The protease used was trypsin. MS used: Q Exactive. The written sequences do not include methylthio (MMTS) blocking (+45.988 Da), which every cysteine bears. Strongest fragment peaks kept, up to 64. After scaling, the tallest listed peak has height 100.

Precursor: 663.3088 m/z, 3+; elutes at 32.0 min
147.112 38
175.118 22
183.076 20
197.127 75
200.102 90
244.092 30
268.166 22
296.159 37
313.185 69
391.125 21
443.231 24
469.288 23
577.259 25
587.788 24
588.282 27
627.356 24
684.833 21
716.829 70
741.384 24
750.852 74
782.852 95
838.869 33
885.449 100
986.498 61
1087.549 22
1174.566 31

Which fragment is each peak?
147.112 -> y1 | 197.127 -> a2 | 200.102 -> internal-AQ | 244.092 -> internal-QD | 268.166 -> a3 | 296.159 -> b3 | 313.185 -> internal-LAQ | 391.125 -> internal-DQM(+15.99) | 443.231 -> y9++ | 469.288 -> y4 | 587.788 -> y12++ | 627.356 -> y6 | 716.829 -> y14-NH3++ | 750.852 -> y15-CH4SO++ | 782.852 -> y15++ | 885.449 -> y9 | 986.498 -> y10 | 1087.549 -> y11 | 1174.566 -> y12

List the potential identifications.
- (-17.03)-QLAQDQM(+15.99)STTGSNSAGHKK (0.99)